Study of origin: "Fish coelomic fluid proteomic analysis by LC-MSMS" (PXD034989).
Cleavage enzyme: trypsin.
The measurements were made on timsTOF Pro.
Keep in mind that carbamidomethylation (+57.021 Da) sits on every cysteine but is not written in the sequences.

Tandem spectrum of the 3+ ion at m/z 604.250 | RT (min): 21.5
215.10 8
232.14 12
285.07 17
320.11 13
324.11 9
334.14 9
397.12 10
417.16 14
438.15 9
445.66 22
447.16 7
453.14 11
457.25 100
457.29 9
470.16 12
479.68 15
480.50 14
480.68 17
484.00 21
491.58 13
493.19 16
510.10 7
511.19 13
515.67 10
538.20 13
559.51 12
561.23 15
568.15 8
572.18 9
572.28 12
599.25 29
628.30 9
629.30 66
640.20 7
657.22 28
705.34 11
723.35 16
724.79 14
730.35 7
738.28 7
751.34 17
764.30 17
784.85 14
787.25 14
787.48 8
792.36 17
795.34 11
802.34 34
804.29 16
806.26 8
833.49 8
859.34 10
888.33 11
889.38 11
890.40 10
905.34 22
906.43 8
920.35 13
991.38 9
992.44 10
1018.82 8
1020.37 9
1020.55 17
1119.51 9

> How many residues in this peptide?
A total of 16 residues.

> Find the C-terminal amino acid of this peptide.
Arginine, R.

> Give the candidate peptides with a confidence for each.
CACHAGFTNYGDPQGR (prob. 99%)

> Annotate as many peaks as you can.
457.25 [y4]; 629.30 [y6]; 657.22 [b6]; 905.34 [b8]; 792.36 [y7]; 804.29 [b7]; 320.11 [b6-H2O^2]; 232.14 [y2]; 572.28 [y5]; 889.38 [y8-NH3]

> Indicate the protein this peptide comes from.
Si:ch211-241f5.3 (LOC110538685, A0A8C7QK14, Oncorhynchus mykiss), residues 248 to 263; it is shared, with other genes numbering 8.

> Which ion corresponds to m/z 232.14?
At m/z 232.14 the ion is y2, which denotes the last 2 residues (GR), charge 1+.

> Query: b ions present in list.
b6, b7 and b8.